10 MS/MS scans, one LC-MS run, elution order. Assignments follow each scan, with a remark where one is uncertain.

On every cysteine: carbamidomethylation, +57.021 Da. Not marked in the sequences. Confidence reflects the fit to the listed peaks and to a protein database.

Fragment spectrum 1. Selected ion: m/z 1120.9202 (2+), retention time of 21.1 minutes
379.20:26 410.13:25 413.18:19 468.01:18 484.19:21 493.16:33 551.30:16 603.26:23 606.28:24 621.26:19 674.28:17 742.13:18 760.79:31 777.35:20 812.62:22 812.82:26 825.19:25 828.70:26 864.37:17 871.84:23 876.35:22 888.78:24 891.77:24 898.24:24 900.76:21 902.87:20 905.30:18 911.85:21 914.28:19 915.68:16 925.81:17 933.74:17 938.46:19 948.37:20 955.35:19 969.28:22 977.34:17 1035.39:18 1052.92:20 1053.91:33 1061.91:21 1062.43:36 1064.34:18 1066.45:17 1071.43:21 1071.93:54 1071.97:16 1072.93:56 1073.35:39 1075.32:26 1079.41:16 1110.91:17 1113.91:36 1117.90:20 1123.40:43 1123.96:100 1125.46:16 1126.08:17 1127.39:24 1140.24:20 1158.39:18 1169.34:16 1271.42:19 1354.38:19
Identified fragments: y5 at 621.26, y18++ at 977.34, b6 at 603.26, precursor-H2O++ at 1110.91
Proposed peptide: EVGSTETSQDGDASSS(ph)EGEMR isolated at M+2
Probability correct: 0.10
Runners-up: EVGSTETSQDGDAS(ph)SSEGEMR isolated at M+2 (0.10); EVGSTETS(ph)QDGDASSSEGEMR isolated at M+2 (0.10); EVGSTETSQDGDASS(ph)SEGEMR isolated at M+2 (0.05)
The doubt is over which residue is modified.

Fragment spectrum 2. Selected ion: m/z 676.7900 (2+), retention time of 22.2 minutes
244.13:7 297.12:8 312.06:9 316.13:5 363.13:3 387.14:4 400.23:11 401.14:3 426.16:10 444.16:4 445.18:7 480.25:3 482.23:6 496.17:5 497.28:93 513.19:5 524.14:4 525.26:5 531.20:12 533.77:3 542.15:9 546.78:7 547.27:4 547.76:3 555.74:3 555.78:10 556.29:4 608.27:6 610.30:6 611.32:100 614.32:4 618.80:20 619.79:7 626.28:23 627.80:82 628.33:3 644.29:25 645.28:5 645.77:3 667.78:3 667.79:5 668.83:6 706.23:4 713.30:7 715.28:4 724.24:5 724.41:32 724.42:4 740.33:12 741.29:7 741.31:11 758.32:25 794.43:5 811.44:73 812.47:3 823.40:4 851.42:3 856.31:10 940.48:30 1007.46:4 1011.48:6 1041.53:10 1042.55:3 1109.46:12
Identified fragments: y2 at 244.13, y3 at 400.23, y4 at 497.28, y5 at 611.32, y6 at 724.41, y7 at 811.44, y8 at 940.48, y9 at 1041.53, b3 at 312.06, b5 at 542.15, b8 at 856.31, b10 at 1109.46, y4-NH3 at 480.25, y10-H3PO4++ at 555.78, b5-H2O at 524.14, b6-H3PO4 at 531.20, b7-H3PO4 at 644.29, b8-H3PO4 at 758.32, b10-H3PO4 at 1011.48, precursor-H3PO4++ at 627.80, precursor-H2O++ at 667.79
Proposed peptide: SGS(ph)TESLNPRPQ
Probability correct: 0.90
Runners-up: S(ph)GSTESLNPRPQ (0.10)
The doubt is over which residue is modified.
Modified residues: phosphorylation on S3
Specificity: one end was not made by the enzyme

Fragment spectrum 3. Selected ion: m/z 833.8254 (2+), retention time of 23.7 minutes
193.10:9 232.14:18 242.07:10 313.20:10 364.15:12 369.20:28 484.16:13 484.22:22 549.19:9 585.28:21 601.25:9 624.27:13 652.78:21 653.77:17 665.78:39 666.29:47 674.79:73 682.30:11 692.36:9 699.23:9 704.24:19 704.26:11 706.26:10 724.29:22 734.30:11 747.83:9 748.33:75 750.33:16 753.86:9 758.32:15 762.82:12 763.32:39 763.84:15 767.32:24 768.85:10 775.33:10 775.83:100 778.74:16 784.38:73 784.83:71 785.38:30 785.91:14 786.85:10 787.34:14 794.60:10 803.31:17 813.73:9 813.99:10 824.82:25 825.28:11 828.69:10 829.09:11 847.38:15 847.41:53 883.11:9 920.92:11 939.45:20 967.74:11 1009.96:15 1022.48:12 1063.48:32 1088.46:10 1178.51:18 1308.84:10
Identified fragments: y2 at 232.14, y3 at 369.20, y4 at 484.22, y5 at 585.28, y6 at 748.33, y7 at 847.41, y9 at 1063.48, y10 at 1178.51, y11-H3PO4++ at 624.27, y12-H3PO4++ at 674.79, a2 at 193.10, precursor-H3PO4++ at 784.83, precursor-H2O++ at 824.82
Proposed peptide: GYTS(ph)DSEVYTDHGR
Probability correct: 0.95
Runners-up: n/a
Modified residues: phosphorylation on S4

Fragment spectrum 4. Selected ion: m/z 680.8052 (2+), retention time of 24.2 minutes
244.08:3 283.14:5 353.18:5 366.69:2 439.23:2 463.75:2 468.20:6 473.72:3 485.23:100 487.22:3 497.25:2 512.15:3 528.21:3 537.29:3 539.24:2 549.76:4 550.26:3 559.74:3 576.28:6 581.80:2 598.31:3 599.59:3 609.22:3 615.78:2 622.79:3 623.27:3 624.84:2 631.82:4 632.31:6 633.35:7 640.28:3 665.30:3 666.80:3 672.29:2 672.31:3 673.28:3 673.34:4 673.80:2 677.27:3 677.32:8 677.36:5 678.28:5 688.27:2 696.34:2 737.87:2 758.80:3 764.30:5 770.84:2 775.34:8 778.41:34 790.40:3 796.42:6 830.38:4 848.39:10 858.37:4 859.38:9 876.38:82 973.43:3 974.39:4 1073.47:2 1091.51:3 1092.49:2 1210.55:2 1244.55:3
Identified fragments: y5 at 485.23, y6 at 598.31, b5 at 609.22, b8 at 876.38, b9 at 973.43, b9++ at 487.22, y5-NH3 at 468.20, b6-H2O at 688.27, b8-H3PO4 at 778.41, b8-H2O at 858.37, b12-H2O at 1210.55, a8 at 848.39, precursor-H3PO4++ at 631.82, precursor-NH3++ at 672.29
Proposed peptide: TPKDS(ph)PGIPPSAN
Probability correct: 0.55
Runners-up: T(ph)PKDSPGIPPSAN (0.10)
The doubt is over which residue is modified.

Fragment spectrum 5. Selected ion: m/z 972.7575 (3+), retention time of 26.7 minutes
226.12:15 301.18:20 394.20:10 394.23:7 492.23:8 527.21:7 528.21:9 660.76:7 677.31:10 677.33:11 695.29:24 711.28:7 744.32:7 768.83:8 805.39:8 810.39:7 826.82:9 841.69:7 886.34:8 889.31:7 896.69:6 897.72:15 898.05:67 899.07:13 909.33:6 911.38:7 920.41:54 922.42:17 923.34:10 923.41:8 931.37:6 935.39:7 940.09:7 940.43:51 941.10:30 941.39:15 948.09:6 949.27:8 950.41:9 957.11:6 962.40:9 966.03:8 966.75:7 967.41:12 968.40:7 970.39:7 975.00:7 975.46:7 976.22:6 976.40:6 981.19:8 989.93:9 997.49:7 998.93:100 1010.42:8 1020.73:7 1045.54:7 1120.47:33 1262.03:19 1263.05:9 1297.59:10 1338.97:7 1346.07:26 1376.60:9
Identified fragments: y7 at 711.28, y9 at 923.34, y13 at 1376.60, y18++ at 950.41, y19++ at 998.93, y22++ at 1120.47, y25++ at 1262.03, y27++ at 1346.07, y27+++ at 897.72, b2 at 226.12, b4 at 394.20, b7 at 677.33, b9 at 805.39, b10 at 920.41, y14-H2O++ at 744.32, y18-H2O++ at 941.39, y19-H2O++ at 989.93, precursor-H3PO4+++ at 940.09, precursor-H2O+++ at 966.75, int. PADGAD at 527.21
Proposed peptide: PQPAPADGADPPPAEEPEARPDGEGS(ph)PGK
Probability correct: 0.90
Runners-up: n/a
Modified residues: phosphorylation on S26
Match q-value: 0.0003

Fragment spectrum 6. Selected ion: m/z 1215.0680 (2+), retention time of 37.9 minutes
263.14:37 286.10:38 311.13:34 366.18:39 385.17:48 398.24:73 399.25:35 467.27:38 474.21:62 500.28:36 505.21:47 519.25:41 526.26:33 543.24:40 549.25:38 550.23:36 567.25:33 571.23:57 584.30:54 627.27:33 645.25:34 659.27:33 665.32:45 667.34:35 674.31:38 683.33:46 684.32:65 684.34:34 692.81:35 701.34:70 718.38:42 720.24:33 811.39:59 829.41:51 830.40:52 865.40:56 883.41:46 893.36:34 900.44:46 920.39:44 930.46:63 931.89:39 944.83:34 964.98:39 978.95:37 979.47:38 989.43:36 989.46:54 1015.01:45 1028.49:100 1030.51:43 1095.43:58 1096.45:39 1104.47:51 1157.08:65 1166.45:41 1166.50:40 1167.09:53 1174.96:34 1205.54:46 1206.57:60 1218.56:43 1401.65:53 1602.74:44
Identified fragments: y4 at 398.24, y9 at 989.46, y10 at 1104.47, y13 at 1401.65, b5 at 474.21, b7 at 701.34, b8 at 829.41, b9 at 900.44, b10 at 1028.49, y5-H2O at 467.27, y13-NH3++ at 692.81, y19-H3PO4++ at 964.98, b3-H2O at 286.10, b4-H2O at 385.17, b6-NH3 at 571.23, b7-H2O at 683.33, b7-NH3 at 684.32, b8-H2O at 811.39, b9-NH3 at 883.41, precursor-NH3++ at 1206.57
Proposed peptide: SESVANLQAQPSLN(deam)SIHS(ph)SPGPK
Probability correct: 0.85
Runners-up: n/a
Modified residues: deamidation on N14 and phosphorylation on S18

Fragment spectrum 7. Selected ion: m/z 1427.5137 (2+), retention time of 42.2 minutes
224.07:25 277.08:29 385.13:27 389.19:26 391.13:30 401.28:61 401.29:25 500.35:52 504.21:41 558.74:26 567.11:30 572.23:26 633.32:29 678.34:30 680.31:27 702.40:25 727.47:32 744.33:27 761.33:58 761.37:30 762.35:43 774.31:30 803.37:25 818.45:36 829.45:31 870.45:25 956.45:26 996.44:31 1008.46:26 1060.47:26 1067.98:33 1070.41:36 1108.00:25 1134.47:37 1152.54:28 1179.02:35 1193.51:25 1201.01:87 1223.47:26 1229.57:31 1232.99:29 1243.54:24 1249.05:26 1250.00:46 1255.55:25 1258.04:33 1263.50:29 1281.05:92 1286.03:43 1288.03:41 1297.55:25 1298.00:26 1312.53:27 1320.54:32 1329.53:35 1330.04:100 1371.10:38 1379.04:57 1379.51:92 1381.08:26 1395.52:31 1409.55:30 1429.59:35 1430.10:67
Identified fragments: y3 at 401.28, y4 at 500.35, y6 at 702.40, b2 at 277.08, b3 at 391.13, b4 at 504.21, b6 at 761.33, b9 at 1134.47, y20-H2O++ at 1223.47, b6-NH3 at 744.33
Proposed peptide: M(ox)ENLKEEEDDDS(ph)S(ph)TAS(ph)DSDVLIR
Probability correct: 0.40
Runners-up: M(ox)ENLKEEEDDDS(ph)ST(ph)AS(ph)DSDVLIR (0.15); M(ox)ENLKEEEDDDS(ph)S(ph)T(ph)ASDSDVLIR (0.15); M(ox)ENLKEEEDDDSS(ph)T(ph)AS(ph)DSDVLIR (0.10)
The doubt is over which residue is modified.

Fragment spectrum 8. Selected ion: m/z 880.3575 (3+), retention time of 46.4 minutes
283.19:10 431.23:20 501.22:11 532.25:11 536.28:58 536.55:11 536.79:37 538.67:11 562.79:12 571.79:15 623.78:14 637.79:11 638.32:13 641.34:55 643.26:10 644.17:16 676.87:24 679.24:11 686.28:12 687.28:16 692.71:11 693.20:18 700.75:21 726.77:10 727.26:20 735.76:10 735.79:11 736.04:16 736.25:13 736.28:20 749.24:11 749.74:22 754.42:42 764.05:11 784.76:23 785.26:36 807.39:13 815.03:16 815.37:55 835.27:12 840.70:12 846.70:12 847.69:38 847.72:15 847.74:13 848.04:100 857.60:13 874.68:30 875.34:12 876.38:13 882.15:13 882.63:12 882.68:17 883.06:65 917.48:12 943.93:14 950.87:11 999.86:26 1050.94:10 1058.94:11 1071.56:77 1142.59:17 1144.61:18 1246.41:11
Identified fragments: y5 at 641.34, y6 at 754.42, y7 at 917.48, y9 at 1071.56, y9++ at 536.28, y10 at 1142.59, y10++ at 571.79, y12++ at 676.87, y18++ at 1050.94, b10++ at 644.17, b11++ at 692.71, b12++ at 749.24, b13++ at 784.76, b17++ at 999.86, b13-H3PO4++ at 735.76, b17-H3PO4++ at 950.87, precursor-H3PO4+++ at 847.69, precursor-NH3+++ at 874.68, b13++ 13C at 785.26
Proposed peptide: RSQS(ph)S(ph)S(ph)QGDNPLAPGYLPPHYK
Probability correct: 0.30
Runners-up: RS(ph)QSS(ph)S(ph)QGDNPLAPGYLPPHYK (0.25); RS(ph)QS(ph)SS(ph)QGDNPLAPGYLPPHYK (0.15); RS(ph)QS(ph)S(ph)SQGDNPLAPGYLPPHYK (0.15)
The doubt is over which residue is modified.

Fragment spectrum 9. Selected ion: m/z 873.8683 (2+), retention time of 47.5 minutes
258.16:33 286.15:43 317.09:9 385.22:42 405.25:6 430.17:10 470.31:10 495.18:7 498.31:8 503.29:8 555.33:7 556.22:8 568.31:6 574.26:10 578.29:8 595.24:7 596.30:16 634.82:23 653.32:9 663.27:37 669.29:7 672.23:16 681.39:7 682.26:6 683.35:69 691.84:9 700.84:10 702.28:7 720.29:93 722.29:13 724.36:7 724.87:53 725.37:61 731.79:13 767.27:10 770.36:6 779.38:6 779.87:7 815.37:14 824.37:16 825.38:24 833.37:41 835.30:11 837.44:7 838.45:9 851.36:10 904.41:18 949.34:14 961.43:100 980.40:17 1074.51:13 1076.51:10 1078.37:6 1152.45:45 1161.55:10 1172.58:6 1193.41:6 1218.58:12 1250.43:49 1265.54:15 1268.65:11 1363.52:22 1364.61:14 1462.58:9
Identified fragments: y3 at 495.18, y5 at 663.27, y6 at 720.29, y7 at 833.37, y8 at 904.41, y9 at 961.43, y10 at 1074.51, y11 at 1161.55, y12 at 1218.58, y14-H3PO4++ at 700.84, b3-H3PO4 at 317.09, b4-H3PO4 at 430.17, b7-H2O at 767.27, b9-H3PO4 at 815.37, precursor-H3PO4++ at 824.37
Proposed peptide: SCS(ph)LGSLGALGPACCR isolated at M+1
Probability correct: 0.85
Runners-up: S(ph)CSLGSLGALGPACCR isolated at M+1 (0.15)
The doubt is over which residue is modified.
Modified residues: phosphorylation on S3

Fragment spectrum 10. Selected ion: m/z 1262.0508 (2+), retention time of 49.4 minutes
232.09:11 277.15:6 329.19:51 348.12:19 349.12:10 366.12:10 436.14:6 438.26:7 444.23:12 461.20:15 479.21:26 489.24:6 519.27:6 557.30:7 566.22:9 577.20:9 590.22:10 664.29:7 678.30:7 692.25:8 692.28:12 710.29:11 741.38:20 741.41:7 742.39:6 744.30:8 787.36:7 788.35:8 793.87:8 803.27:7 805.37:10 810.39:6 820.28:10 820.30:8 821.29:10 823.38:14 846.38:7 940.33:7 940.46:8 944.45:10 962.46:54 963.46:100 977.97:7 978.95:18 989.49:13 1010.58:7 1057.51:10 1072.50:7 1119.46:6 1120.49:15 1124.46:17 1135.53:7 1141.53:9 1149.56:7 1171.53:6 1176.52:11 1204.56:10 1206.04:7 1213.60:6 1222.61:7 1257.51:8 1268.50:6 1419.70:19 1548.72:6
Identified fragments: y3 at 329.19, y4 at 444.23, y5 at 557.30, y7 at 741.38, y10 at 1124.46, y12 at 1268.50, y20++ at 978.95, b3 at 366.12, b4 at 479.21, b7 at 710.29, b8 at 823.38, b3-H2O at 348.12, b4-H2O at 461.20, b7-H2O at 692.28, b8-H2O at 805.37
Proposed peptide: DSYLSGSLSSGSLSGSES(ph)PSLDPGR isolated at M+1
Probability correct: 0.80
Runners-up: DSYLSGSLSSGSLSGS(ph)ESPSLDPGR isolated at M+1 (0.05)
The doubt is over which residue is modified.

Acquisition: Species sampled: Homo sapiens. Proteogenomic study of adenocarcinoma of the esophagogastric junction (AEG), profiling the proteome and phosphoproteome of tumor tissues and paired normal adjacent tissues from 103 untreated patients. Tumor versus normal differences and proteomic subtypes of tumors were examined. Enzyme: trypsin. Source instrument: autoflex.